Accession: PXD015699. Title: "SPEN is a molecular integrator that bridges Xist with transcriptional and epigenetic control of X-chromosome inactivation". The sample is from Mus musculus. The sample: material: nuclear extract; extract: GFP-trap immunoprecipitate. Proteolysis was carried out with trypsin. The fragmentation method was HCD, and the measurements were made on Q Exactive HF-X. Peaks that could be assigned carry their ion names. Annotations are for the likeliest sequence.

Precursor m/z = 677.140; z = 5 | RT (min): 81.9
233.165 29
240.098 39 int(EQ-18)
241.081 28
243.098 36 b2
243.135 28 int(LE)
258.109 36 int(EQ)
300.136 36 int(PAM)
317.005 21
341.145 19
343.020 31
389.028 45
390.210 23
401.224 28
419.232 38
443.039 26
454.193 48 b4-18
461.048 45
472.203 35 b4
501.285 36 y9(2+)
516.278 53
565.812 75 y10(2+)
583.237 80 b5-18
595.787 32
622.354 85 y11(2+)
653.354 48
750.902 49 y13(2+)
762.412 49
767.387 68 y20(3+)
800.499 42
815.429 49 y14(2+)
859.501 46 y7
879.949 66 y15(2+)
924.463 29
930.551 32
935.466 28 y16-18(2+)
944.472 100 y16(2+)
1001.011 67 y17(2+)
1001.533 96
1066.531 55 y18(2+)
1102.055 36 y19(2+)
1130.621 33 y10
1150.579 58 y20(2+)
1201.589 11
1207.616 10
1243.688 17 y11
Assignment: [Acetyl]-AEQTEPAVITPAMLEEEEQLEAAGLEKERK
Match confidence: very strong, 99%
Modified residues: acetylation on the N-terminus
Explained intensity: 62%
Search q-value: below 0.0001
Protein: Lymphocyte-specific helicase (Hells, Q60848)
Position in protein: 2-31
Residues the ladder does not order: A1-E2, Q3-T4, E5-T10, E18-Q19, G24-K30